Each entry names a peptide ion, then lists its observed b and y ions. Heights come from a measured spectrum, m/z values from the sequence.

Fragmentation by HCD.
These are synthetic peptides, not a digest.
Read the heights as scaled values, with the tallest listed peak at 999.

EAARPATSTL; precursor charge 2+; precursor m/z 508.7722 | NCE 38
132.1019 999 y1
201.0870 166 b2
233.1496 791 y2
272.1241 55 b3
428.2252 541 b4
525.2780 42 b5
589.3192 42 y6
596.3151 250 b6
697.3628 416 b7
745.4203 83 y7
784.3948 597 b8
816.4574 361 y8
885.4424 291 b9
887.4945 83 y9

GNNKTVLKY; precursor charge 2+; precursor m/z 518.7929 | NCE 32
172.0717 140 b2
182.0812 999 y1
286.1146 40 b3
310.1761 490 y2
414.2096 80 b4
423.2602 110 y3
433.2607 50 y7^2+
490.2822 40 y8^2+
515.2573 80 b5
522.3286 50 y4
614.3256 270 b6
623.3763 140 y5
727.4097 390 b7
751.4713 100 y6
865.5142 70 y7

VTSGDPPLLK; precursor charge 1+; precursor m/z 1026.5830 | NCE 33
260.1969 20 y2
460.2038 20 b5
470.3337 120 y4
557.2566 10 b6
567.3865 999 y5
654.3093 30 b7
767.3934 80 b8
826.4669 10 y8
880.4775 50 b9